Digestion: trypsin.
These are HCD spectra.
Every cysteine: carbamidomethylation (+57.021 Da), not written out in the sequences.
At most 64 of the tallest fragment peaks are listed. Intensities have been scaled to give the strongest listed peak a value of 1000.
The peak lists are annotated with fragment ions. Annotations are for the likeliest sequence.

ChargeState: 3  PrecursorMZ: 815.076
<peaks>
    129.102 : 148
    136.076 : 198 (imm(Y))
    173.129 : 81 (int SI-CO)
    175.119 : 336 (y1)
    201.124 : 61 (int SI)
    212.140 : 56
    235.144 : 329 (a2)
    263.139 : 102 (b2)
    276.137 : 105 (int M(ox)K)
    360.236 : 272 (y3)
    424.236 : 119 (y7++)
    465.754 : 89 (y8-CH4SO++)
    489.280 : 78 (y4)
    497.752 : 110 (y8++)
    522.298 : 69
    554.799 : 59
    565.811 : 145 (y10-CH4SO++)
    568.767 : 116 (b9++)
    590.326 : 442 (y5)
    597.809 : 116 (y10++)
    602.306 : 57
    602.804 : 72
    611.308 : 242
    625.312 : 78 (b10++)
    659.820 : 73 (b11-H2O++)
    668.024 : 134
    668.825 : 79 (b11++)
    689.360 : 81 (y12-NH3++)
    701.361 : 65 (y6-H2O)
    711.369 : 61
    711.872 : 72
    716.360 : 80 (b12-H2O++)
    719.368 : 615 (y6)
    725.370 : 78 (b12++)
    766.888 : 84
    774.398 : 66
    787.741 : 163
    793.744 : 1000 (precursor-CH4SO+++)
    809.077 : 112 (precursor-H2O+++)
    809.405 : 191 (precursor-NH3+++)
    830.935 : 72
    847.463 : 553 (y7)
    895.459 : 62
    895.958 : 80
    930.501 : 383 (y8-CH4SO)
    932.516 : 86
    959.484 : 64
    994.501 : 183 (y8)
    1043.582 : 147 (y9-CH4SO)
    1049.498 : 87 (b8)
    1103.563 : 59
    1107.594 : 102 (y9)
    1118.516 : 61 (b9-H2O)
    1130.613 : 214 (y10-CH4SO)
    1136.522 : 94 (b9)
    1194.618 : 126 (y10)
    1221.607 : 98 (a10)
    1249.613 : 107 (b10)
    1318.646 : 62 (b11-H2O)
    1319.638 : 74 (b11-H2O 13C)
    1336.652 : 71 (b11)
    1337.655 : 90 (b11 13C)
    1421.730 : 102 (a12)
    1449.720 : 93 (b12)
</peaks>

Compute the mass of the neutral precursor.
(m/z − 1.00728) × 3 = 2442.206 Da.

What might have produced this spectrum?
1. VYDERKEESISLM(ox)KETEGKR (99%)

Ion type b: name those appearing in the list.
b2, b8, b9, b10, b11 and b12.

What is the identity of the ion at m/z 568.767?
At m/z 568.767 the ion is b9++, which denotes the first 9 residues (VYDERKEES), charge 2+.

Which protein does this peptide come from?
Structural maintenance of chromosomes protein 3 (SMC3, Q9UQE7), residues 167 to 186.